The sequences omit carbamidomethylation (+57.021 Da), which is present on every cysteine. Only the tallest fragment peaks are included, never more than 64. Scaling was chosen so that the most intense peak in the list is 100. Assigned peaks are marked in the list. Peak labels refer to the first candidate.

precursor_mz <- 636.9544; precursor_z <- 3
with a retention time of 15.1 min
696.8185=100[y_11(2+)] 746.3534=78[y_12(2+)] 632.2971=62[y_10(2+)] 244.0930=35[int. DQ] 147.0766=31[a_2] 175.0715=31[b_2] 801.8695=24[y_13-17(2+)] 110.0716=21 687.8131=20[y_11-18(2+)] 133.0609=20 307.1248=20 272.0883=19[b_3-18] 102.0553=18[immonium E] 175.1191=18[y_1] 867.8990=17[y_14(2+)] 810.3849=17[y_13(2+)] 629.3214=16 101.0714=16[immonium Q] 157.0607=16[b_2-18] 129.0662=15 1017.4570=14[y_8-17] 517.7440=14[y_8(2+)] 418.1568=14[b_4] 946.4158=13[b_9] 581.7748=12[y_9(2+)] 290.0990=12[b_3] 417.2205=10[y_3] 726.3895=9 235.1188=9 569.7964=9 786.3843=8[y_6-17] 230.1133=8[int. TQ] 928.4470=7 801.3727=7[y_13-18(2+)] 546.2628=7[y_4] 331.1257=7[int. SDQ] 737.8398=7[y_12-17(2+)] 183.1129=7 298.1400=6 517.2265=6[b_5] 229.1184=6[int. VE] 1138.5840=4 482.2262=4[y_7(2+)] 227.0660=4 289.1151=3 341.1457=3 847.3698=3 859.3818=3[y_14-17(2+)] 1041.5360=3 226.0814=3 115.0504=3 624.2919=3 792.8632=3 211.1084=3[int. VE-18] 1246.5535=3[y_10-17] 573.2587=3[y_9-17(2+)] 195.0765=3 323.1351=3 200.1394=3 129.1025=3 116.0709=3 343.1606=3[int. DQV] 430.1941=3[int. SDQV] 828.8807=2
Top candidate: SSDQVETQACTREQNR (99%)
PTMs: only the fixed ones; Molecular formula: C72H121N27O32S; Protein's organism: Homo sapiens; Stretches of unproven order: C10-R12, Q14-N15

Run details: Taxon: Homo sapiens. Sample conditions: strain: EBV-transformed B-lymphoblastoid cell line; material: cells; medium: RPMI with 10% fetal calf serum; extract: HLA-DQ bound peptides, anti-DQ affinity purification and acid elution; method: nano-LC C18, Q Exactive data-dependent acquisition, positive mode. Which fragmentation method? HCD.